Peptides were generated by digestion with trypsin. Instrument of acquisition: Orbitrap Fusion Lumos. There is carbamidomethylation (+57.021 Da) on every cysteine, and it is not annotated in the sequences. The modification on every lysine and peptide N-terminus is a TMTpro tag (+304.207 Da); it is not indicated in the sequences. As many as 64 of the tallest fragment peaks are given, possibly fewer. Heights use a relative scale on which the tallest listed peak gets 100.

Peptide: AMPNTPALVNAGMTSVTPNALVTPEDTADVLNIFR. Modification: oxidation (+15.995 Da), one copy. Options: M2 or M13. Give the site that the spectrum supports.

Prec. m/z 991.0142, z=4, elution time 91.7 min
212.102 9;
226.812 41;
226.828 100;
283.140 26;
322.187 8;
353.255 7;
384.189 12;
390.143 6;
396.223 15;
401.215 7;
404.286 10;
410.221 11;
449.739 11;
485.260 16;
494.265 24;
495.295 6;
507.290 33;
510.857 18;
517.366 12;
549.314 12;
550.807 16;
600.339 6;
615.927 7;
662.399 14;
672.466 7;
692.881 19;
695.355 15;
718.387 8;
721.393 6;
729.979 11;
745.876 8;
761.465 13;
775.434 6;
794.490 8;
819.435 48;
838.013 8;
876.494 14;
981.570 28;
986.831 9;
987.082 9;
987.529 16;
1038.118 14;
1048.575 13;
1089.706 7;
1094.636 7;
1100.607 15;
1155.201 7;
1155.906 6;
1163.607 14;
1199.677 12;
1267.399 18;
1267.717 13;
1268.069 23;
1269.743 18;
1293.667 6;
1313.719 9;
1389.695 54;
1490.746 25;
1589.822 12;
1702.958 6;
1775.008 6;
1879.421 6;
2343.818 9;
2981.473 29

A fit to b2 at 507.290, b5 at 819.435 and b7 at 987.529 is obtained with M13 and not with M2. Localized to M13: AMPNTPALVNAGM(ox)TSVTPNALVTPEDTADVLNIFR.

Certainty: 0.99
Marked peaks:
  283.140 PNA internal
  322.187 y2
  384.189 NTPA internal
  390.143 NAGM(ox) internal
  396.223 PNAL internal
  495.295 PALVN internal
  507.290 b2
  549.314 y4
  662.399 y5
  695.355 y12^2
  718.387 b4
  745.876 y13^2
  761.465 y6
  819.435 b5
  876.494 y7
  987.529 b7
  1048.575 y9
  1100.607 b8
  1163.607 y10
  1199.677 b9
  1313.719 b10
  1389.695 y12
  1490.746 y13
  1589.822 y14